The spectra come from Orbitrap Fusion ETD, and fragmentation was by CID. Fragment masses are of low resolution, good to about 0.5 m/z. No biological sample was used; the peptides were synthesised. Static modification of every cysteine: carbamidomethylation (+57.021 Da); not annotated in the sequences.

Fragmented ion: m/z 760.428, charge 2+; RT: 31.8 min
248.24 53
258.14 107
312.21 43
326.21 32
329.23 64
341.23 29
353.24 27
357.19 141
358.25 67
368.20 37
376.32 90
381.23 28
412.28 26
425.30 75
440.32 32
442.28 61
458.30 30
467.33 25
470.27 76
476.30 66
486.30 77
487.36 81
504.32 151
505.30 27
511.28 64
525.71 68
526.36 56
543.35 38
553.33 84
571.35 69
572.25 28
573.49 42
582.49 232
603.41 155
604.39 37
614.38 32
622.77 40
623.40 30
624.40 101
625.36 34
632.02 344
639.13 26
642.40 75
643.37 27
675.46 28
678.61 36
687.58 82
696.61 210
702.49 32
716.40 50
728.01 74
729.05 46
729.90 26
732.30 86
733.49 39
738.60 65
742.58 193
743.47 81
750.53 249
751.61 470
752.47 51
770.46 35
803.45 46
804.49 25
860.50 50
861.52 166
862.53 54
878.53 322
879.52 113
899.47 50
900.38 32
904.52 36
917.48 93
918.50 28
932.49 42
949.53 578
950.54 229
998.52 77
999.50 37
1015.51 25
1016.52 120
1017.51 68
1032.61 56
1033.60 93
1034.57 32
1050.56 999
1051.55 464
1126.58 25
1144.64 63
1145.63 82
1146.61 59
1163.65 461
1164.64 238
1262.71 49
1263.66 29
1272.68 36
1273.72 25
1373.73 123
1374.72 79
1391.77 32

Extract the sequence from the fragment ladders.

The precursor's neutral mass is 1518.841 Da, given m/z 760.428 and charge 2+.

Beginning at water plus a proton (19.018), read the y ions from the C-terminus:
y2 248.24: +229.22 = possibly D + N, or K/Q + T (order not shown)
y3 376.32: +128.08 = K/Q
y4 504.32: +128.00 = K/Q
y5 603.41: +99.09 = V
y6 750.53: +147.12 = F
y7 878.53: +128.00 = K/Q
y8 949.53: +71.00 = A
y9 1050.56: +101.03 = T
y10 1163.65: +113.09 = L/I
y11 1262.71: +99.06 = V
y12 1391.77: +129.06 = E
Last y ion to whole peptide (MH+): 128.08 = possibly K/Q, or A + G (order not shown)

Reading from the N-terminal end, the b series starts at a proton (1.007):
b? 258.14: +257.13 = possibly A + W, or C(+57.02) + P, or E + K/Q, or R + T (order not shown)
b? 357.19: +99.05 = V
b? 470.27: +113.08 = L/I
b? 571.35: +101.08 = T
b? 642.40: +71.05 = A
b? 770.46: +128.06 = K/Q
b? 917.48: +147.02 = F
b? 1016.52: +99.04 = V
b? 1144.64: +128.12 = K/Q
b? 1272.68: +128.04 = K/Q
b? 1373.73: +101.05 = T
The last b ion falls 128.11 short of MH+ minus water, which corresponds to K/Q

That gives [gap 128.08]EVLTA(K/Q)FV(K/Q)(K/Q)T(K/Q); these steps do not settle the rest. Mass does not tell L from I, so L stands for either.

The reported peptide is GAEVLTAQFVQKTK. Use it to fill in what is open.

- GA: calculated 128.059, observed 128.08
Calculated mass 1518.841 Da; observed 1518.841 Da.

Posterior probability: 0.99
Explained peaks: 248.24 -> y2; 376.32 -> y3; 504.32 -> y4; 603.41 -> y5; 750.53 -> y6; 878.53 -> y7; 949.53 -> y8; 1050.56 -> y9; 1163.65 -> y10; 582.49 -> y10++; 1262.71 -> y11; 632.02 -> y11++; 1391.77 -> y12; 696.61 -> y12++; 258.14 -> b3; 357.19 -> b4; 470.27 -> b5; 571.35 -> b6; 642.40 -> b7; 770.46 -> b8; 917.48 -> b9; 1016.52 -> b10; 1144.64 -> b11; 1272.68 -> b12; 1373.73 -> b13; 486.30 -> y4-H2O; 487.36 -> y4-NH3; 860.50 -> y7-H2O; 861.52 -> y7-NH3; 932.49 -> y8-NH3; 1032.61 -> y9-H2O; 1033.60 -> y9-NH3; 1145.63 -> y10-H2O; 553.33 -> b6-H2O; 624.40 -> b7-H2O; 899.47 -> b9-H2O; 998.52 -> b10-H2O; 1126.58 -> b11-H2O; 329.23 -> a4; 442.28 -> a5; 543.35 -> a6; 614.38 -> a7; 687.58 -> b13++ or y12-H2O++; 751.61 -> p-H2O++; 505.30 -> y4 isotope; 572.25 -> b6 isotope; 604.39 -> y5 isotope; 625.36 -> b7-H2O isotope; 643.37 -> b7 isotope; 862.53 -> y7-NH3 isotope; 879.52 -> y7 isotope; 918.50 -> b9 isotope; 950.54 -> y8 isotope; 1017.51 -> b10 isotope; 1034.57 -> y9-NH3 isotope; 1051.55 -> y9 isotope; 1164.64 -> y10 isotope; 1263.66 -> y11 isotope; 1273.72 -> b12 isotope